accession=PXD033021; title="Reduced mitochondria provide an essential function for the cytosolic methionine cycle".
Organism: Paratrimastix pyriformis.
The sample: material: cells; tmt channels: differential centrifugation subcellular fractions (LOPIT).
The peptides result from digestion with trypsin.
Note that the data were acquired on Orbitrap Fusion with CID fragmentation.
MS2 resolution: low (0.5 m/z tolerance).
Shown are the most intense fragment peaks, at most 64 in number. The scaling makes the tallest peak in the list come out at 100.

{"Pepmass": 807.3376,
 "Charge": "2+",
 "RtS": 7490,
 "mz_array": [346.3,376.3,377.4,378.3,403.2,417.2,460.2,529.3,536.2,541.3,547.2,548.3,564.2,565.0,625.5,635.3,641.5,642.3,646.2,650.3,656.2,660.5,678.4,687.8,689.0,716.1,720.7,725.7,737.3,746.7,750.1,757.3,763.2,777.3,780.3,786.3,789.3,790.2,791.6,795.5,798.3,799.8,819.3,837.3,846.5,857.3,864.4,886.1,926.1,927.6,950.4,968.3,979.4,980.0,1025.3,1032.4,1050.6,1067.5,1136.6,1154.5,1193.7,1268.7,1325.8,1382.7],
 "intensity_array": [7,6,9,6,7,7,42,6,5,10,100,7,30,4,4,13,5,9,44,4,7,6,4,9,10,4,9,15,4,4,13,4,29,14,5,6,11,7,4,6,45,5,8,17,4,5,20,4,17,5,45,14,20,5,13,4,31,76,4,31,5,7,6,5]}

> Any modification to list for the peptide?
Yes, specifically acetylation on the N-terminus.

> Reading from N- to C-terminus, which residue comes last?
Arginine [R].

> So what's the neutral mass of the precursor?
Evaluating 2 × (m/z − 1.00728) gives 1612.661 Da.

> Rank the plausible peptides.
(ac)-MENFADSMVSGGGGGR (near certain)

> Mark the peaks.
[(346.3, "y4"), (403.2, "y5"), (417.2, "b3"), (460.2, "y6"), (529.3, "y7-H2O"), (536.2, "a4"), (547.2, "y7"), (548.3, "y7 13C"), (564.2, "b4"), (565.0, "b4 13C"), (635.3, "b5"), (646.2, "y8"), (720.7, "y15²⁺"), (750.1, "b6"), (777.3, "y9"), (798.3, "prec-H2O²⁺"), (819.3, "b7-H2O"), (837.3, "b7"), (846.5, "y10-H2O"), (864.4, "y10"), (950.4, "b8-H2O"), (968.3, "b8"), (979.4, "y11"), (1032.4, "y12-H2O"), (1050.6, "y12"), (1067.5, "b9"), (1154.5, "b10"), (1382.7, "b14")]